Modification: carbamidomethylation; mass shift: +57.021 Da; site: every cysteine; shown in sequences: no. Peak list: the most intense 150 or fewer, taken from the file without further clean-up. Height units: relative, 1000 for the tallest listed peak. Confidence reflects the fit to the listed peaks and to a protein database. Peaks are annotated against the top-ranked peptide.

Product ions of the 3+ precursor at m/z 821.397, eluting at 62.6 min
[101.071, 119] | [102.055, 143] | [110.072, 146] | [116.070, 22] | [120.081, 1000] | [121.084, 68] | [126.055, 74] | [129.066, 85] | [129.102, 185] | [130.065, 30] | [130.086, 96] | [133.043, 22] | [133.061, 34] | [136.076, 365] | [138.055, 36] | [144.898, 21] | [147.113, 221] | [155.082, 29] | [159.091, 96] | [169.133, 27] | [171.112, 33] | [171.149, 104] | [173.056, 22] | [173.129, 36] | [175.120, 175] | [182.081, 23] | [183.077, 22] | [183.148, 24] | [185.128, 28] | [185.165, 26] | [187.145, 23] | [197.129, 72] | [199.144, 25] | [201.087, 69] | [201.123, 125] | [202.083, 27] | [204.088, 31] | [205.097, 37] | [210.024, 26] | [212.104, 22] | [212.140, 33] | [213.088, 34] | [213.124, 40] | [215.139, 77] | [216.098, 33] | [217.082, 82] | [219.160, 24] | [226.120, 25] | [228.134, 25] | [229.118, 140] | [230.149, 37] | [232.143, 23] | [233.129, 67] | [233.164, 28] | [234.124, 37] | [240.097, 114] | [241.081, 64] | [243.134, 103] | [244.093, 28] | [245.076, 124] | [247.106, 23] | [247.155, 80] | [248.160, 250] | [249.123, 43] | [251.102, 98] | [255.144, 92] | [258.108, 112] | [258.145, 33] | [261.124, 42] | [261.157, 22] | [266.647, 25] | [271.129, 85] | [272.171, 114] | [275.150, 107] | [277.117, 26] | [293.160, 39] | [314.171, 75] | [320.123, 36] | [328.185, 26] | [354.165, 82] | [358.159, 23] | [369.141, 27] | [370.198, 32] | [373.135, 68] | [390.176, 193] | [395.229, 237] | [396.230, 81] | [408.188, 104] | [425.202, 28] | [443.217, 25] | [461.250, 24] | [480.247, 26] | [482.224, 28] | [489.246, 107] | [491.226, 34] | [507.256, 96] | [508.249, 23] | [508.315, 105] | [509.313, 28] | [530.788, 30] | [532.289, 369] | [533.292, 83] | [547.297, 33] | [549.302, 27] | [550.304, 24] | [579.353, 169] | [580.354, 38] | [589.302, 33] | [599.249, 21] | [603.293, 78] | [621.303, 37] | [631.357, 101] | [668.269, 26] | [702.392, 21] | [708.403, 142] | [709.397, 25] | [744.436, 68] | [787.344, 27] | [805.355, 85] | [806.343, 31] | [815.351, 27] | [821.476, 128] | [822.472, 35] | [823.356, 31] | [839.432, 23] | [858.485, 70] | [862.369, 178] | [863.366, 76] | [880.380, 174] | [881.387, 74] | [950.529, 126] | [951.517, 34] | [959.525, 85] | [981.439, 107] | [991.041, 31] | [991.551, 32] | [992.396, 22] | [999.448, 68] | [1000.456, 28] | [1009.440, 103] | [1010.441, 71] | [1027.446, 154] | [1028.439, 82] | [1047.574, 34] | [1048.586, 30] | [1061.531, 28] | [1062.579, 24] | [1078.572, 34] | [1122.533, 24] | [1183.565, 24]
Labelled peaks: 147.11 y(1) +K, 248.16 y(2) +T, 395.23 y(3) +F, 508.32 y(4) +L, 579.35 y(5) +A, 708.40 y(6) +E, 950.53 y(8) +EL, 1078.57 y(9) +Q, 293.16 b(2) +[+42.0106]-LH, 408.19 b(3) +D, 507.26 b(4) +V, 621.30 b(5) +N, 823.36 b(7) +SD, 880.38 b(8) +G, 1027.45 b(9) +F, 129.10 y(1)-18, 130.09 y(1)-17, 230.15 y(2)-18, 116.07 y(2)-17^2, 530.79 y(9)-18^2, 275.15 b(2)-18, 390.18 b(3)-18, 489.25 b(4)-18, 603.29 b(5)-18, 805.36 b(7)-18, 806.34 b(7)-17, 862.37 b(8)-18, 1009.44 b(9)-18, 1122.53 b(10)-18, 999.45 a(9), 173.06 DG internal, 183.08 EA-18 internal, 185.13 AL internal, 201.09 EA internal, 201.12 LD-28 internal, 202.08 NS internal, 205.10 GF internal, 215.14 EL-28 internal, 217.08 DE-28 internal, 229.12 LD internal, 240.10 EQ-18 internal, 243.13 EL internal, 245.08 DE internal, 249.12 FT internal, 258.11 EQ internal, 314.17 LEA internal, 320.12 DGF internal, 358.16 LDE internal, 373.14 DEQ internal, 443.22 ELEA internal, 101.07 Imm-Q, 102.06 Imm-E, 110.07 Imm-H, 120.08 Imm-F, 121.08 Imm-F iso1, 396.23 y(3) iso1, 580.35 y(5) iso1, 863.37 b(8)-18 iso1, 881.39 b(8) iso1, 1000.46 a(9) iso1, 1010.44 b(9)-18 iso1
Best hit: [+42.0106]-LHDVNSDGFLDEQELEALFTK
Match confidence: near certain
Elemental formula: C109H164N26O39
Calculated mass: 2461.1649 Da
Matched intensity: 59%
Bonds covered: 15 of 20
Protein match: Nucleobindin-2 (NUCB2, P80303)
Position in protein: 252-272
Precursor neutral mass: 2461.169 Da
Order not shown by the fragments: L1-H2, S6-D7, L10-E12, E14-L15

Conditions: Source organism: Homo sapiens. The sample: material: ejaculated spermatozoa. The sample was digested using trypsin. Fragmentation = HCD.